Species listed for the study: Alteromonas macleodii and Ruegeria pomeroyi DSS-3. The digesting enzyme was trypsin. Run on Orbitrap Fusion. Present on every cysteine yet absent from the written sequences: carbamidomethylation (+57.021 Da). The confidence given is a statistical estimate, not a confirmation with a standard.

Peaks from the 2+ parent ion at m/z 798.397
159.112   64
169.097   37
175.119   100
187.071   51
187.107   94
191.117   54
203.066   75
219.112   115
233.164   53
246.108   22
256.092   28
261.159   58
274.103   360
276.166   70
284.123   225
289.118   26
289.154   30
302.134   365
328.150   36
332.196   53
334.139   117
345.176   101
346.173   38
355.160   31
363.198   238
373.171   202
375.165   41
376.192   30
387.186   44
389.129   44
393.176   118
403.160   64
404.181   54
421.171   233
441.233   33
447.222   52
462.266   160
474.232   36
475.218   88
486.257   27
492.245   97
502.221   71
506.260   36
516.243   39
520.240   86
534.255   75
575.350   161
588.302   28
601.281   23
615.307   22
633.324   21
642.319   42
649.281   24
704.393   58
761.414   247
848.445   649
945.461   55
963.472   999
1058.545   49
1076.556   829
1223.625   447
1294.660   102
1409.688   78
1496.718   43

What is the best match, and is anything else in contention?
VSDAFLDSGEIVSTR - 0.99

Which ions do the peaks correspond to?
175.119 [y(1) +R], 276.166 [y(2) +T], 363.198 [y(3) +S], 462.266 [y(4) +V], 575.350 [y(5) +I], 704.393 [y(6) +E], 761.414 [y(7) +G], 848.445 [y(8) +S], 963.472 [y(9) +D], 1076.556 [y(10) +L], 1223.625 [y(11) +F], 1294.660 [y(12) +A], 1409.688 [y(13) +D], 1496.718 [y(14) +S], 187.107 [b(2) +VS], 302.134 [b(3) +D], 373.171 [b(4) +A], 520.240 [b(5) +F], 633.324 [b(6) +L], 346.173 [y(3)-NH3], 945.461 [y(9)-H2O], 1058.545 [y(10)-H2O], 169.097 [b(2)-H2O], 284.123 [b(3)-H2O], 355.160 [b(4)-H2O], 615.307 [b(6)-H2O], 159.112 [a(2)], 345.176 [a(4)], 492.245 [a(5)], 187.071 [internal-DA], 191.117 [internal-AF-CO], 203.066 [internal-SD], 219.112 [internal-AF], 233.164 [internal-FL-CO], 256.092 [internal-SDA-H2O], 261.159 [internal-FL], 274.103 [internal-SDA], 332.196 [internal-AFL], 334.139 [internal-DAF], 387.186 [internal-SGEI], 389.129 [internal-DSGE], 421.171 [internal-SDAF], 447.222 [internal-DAFL]